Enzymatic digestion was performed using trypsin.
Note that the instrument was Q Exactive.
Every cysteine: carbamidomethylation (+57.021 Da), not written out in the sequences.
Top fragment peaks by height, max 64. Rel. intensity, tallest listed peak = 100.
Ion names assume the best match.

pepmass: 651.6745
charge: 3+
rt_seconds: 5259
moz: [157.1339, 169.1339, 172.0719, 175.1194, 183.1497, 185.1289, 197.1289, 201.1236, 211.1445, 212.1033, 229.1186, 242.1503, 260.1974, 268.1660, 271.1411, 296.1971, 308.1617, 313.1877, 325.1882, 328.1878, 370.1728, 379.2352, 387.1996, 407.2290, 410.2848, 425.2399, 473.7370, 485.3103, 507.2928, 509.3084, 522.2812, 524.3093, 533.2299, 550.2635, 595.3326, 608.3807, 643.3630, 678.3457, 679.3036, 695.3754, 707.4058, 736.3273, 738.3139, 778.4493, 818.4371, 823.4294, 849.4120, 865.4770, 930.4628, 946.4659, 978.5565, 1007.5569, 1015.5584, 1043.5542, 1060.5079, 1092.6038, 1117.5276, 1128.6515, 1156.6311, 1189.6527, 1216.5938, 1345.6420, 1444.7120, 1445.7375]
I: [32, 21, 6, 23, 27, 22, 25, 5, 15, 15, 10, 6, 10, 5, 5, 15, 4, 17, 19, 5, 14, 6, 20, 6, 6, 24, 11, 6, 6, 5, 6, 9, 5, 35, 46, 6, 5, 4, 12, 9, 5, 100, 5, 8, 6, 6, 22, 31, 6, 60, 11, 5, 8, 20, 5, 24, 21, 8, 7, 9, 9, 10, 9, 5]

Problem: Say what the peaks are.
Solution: y1 at 175.1194, y3 at 387.1996, y4 at 550.2635, y5 at 679.3036, y6 at 736.3273, y7 at 849.4120, y8 at 946.4659, y8 2+ at 473.7370, y9 at 1060.5079, y10 at 1117.5276, y11 at 1216.5938, y12 at 1345.6420, y13 at 1444.7120, b2 at 185.1289, b3 at 313.1877, b5 at 509.3084, b6 at 608.3807, b10 at 1007.5569, y3-NH3 at 370.1728, a2 at 157.1339, internal PV-CO at 169.1339, internal GN at 172.0719, internal PL-CO at 183.1497, internal PV at 197.1289, internal VE-CO at 201.1236, internal PL at 211.1445, internal NP at 212.1033, internal VE at 229.1186, internal LQ at 242.1503, internal PLG at 268.1660, internal VGN at 271.1411, internal PVV at 296.1971, internal QPV at 325.1882, internal VVE at 328.1878, internal PVVE at 425.2399, internal PVVEV at 524.3093

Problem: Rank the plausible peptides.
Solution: ALQPVVEVGNPLGEYPDR (prob. 99%)

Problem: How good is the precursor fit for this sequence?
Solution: The m/z calculates to 651.6741, so the error is +0.7 ppm.

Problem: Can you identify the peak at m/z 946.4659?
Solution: Ion: y8. m/z: 946.4659. Corresponds to the last 8 residues (PLGEYPDR), charge 1+.